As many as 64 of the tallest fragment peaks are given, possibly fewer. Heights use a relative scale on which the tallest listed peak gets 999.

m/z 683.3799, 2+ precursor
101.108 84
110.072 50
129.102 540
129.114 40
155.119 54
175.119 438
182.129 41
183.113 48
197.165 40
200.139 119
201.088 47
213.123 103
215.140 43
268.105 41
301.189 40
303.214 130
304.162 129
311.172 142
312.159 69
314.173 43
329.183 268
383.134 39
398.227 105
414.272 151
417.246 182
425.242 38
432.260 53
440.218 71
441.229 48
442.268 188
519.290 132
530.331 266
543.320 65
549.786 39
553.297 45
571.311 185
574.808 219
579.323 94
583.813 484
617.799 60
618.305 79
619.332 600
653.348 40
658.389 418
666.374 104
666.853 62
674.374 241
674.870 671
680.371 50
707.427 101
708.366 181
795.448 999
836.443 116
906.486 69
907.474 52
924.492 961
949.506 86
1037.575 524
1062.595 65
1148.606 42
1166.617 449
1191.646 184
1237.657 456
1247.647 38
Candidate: KAEIEHQLLER (prob. 50%); KAELEHQLLER (prob. 50%)
These differ only by I and L, which have the same mass.
Peak labels (first sequence): 101.108 (a(1)); 110.072 (immonium H); 129.114 (immonium R); 175.119 (y(1)); 182.129 (b(2)-H2O); 183.113 (b(2)-NH3); 200.139 (b(2)); 201.088 (int(AE)); 301.189 (a(3)); 304.162 (y(2)); 311.172 (b(3)-H2O); 312.159 (b(3)-NH3); 314.173 (int(AEI)); 329.183 (b(3)); 398.227 (y(6)++); 414.272 (a(4)); 417.246 (y(3)); 425.242 (b(4)-NH3); 442.268 (b(4)); 519.290 (y(8)++); 530.331 (y(4)); 553.297 (b(5)-H2O); 571.311 (b(5)); 574.808 (y(9)-H2O++); 583.813 (y(9)++); 619.332 (y(10)++); 658.389 (y(5)); 674.374 (p-H2O++); 674.870 (p-NH3++); 680.371 (a(6)); 708.366 (b(6)); 795.448 (y(6)); 906.486 (y(7)-H2O); 924.492 (y(7)); 949.506 (b(8)); 1037.575 (y(8)); 1062.595 (b(9)); 1148.606 (y(9)-H2O); 1166.617 (y(9)); 1191.646 (b(10)); 1237.657 (y(10))

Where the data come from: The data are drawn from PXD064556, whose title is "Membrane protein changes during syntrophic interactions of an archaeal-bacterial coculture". The study covers Nitratidesulfovibrio vulgaris str. Hildenborough and Methanococcus maripaludis S2. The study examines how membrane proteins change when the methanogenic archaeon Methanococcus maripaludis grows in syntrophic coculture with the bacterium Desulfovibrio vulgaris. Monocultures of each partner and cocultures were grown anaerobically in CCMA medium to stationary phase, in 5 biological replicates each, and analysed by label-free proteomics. Conditions of this sample: treatment: monoculture; material: whole cells; medium: CCMA medium, anaerobic, 37 °C; time: stationary phase. The digest was prepared with trypsin. Instrument = Orbitrap Exploris 480; fragmentation = HCD.